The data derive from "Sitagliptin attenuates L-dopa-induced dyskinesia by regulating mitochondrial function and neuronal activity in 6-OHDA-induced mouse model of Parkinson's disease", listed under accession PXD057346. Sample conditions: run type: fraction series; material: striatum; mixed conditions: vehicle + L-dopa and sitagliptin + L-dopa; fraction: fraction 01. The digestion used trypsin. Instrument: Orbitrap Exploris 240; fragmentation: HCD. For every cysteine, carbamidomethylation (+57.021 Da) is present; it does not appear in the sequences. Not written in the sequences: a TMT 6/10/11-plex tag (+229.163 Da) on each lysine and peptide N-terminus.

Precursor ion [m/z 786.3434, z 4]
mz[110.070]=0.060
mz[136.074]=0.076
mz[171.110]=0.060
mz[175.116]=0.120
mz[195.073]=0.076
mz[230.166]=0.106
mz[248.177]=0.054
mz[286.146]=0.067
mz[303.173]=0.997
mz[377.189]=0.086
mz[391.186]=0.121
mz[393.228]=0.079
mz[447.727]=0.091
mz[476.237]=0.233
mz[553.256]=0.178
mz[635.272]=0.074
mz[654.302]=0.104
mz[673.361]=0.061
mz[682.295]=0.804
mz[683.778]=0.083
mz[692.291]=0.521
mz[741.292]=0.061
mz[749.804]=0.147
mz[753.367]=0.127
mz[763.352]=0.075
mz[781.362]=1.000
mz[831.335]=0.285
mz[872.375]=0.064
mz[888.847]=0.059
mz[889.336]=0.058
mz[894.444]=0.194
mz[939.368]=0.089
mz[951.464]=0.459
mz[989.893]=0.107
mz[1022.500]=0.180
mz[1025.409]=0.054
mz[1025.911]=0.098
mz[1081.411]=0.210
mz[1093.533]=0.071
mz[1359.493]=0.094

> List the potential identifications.
YCEVLGAAATTDYN(deam)NNHEGREEDQR
Estimated confidence: good
Other possibilities: YCEVLGAAATTDYNN(deam)NHEGREEDQR [speculative]
Same sequence; the site is what is uncertain.

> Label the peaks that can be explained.
175.116 y1
303.173 y2
635.272 y10++
692.291 y11++
749.804 y12++
831.335 y13++
888.847 y14++
939.368 y15++
989.893 y16++
1025.409 y17++
393.228 b1
553.256 b2
682.295 b3
781.362 b4
894.444 b5
951.464 b6
1022.500 b7
1093.533 b8
286.146 y2-NH3
872.375 y7-NH3
683.778 y11-NH3++
741.292 y12-NH3++
763.352 b4-H2O
654.302 a3
753.367 a4
171.110 internal-LG
110.070 Imm-H
136.074 Imm-Y
230.166 tag ion
1025.911 y17++ M+1

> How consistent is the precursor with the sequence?
Against the calculated m/z of 786.3547, the error is -14.4 ppm.